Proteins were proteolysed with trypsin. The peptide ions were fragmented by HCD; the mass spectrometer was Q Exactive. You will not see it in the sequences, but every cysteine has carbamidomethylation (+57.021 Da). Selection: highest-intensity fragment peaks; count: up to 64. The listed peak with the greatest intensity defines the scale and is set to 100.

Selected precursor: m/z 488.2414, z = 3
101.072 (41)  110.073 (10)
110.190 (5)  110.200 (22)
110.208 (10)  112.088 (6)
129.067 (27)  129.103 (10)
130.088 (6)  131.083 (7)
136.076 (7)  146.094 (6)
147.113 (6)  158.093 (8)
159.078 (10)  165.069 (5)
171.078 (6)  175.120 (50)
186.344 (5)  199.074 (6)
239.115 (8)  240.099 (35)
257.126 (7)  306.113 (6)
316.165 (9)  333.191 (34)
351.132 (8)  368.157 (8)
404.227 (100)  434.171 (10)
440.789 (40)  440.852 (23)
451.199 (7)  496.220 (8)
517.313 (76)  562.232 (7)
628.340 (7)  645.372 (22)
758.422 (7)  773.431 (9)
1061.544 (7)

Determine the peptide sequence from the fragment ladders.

The uncharged mass of the precursor at m/z 488.2414 (3+) is 1461.702 Da.

In the y series, reading runs from the C-terminus and begins at water plus a proton (19.018):
y1 175.120: +156.102 = R
y3 333.191: +158.071 = possibly A + S, or G + T
y4 404.227: +71.036 = A
y5 517.313: +113.086 = L/I
y6 645.372: +128.059 = Q
y7 773.431: +128.059 = Q
Mass difference, last y ion to MH+: 689.28 = a gap that this step does not resolve

b fragments, read from the N-terminus, starting with one proton (1.007):
b2 159.078: +158.071 = possibly A + S, or G + T
b3 306.113: +147.035 = M(+15.99)
b4 434.171: +128.058 = Q
b5 562.232: +128.061 = Q

From b 562.232, y 773.431 and the neutral mass: 128.05 = Q

Sequence with mass gaps: <158.071>M[Oxidation]QQQQQLA<158.071>R. Each L may be isoleucine.

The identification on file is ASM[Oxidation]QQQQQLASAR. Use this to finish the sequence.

Gap 158.071 -> AS (158.069)
Gap 158.071 -> SA (158.069)
Total: 1461.699 Da calculated, 1461.702 Da from the precursor.

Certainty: 0.99
Peak assignments: 175.120 y1; 333.191 y3; 404.227 y4; 517.313 y5; 645.372 y6; 773.431 y7; 159.078 b2; 306.113 b3; 434.171 b4; 562.232 b5; 158.093 y1-NH3; 316.165 y3-NH3; 628.340 y6-NH3; 131.083 a2; 257.126 internal QQ; 101.072 imm(Q); 112.088 imm(R-NH3)